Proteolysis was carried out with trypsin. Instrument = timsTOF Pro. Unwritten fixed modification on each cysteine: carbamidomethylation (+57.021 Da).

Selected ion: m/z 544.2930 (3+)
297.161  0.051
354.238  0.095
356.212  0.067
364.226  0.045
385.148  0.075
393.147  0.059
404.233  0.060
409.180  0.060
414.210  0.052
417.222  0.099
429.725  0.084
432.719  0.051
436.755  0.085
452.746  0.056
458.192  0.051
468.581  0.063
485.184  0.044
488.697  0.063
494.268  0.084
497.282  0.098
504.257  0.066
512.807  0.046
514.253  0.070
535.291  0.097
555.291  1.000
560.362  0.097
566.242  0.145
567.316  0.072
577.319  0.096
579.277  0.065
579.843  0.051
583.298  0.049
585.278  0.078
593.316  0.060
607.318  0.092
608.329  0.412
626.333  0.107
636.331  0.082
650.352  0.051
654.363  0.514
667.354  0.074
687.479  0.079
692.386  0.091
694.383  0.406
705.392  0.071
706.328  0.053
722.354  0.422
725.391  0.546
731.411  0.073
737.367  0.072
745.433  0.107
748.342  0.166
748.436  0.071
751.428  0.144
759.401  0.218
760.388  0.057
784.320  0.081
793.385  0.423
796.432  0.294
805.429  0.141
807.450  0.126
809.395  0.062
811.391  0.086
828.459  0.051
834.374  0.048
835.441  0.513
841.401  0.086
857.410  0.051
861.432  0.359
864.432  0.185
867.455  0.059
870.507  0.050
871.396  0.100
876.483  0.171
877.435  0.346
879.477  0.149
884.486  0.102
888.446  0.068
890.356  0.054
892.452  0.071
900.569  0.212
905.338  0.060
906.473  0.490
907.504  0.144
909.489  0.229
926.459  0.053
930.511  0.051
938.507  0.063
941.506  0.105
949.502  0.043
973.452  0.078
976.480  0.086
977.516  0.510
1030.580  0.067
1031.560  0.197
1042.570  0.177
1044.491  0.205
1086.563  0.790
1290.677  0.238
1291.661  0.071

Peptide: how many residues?
It has 15 residues.

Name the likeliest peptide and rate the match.
#1 LNIHEDIAAVAEAHK 0.99

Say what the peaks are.
555.291: y5, 725.391: y7, 654.363: y6, 835.441: b7, 977.516: b9, 906.473: b8, 722.354: b6, 796.432: y8, 1290.677: y12, 759.401: y14(2+), 607.318: b5, 888.446: b8-H2O, 504.257: y10-NH3(2+), 468.581: y13(3+)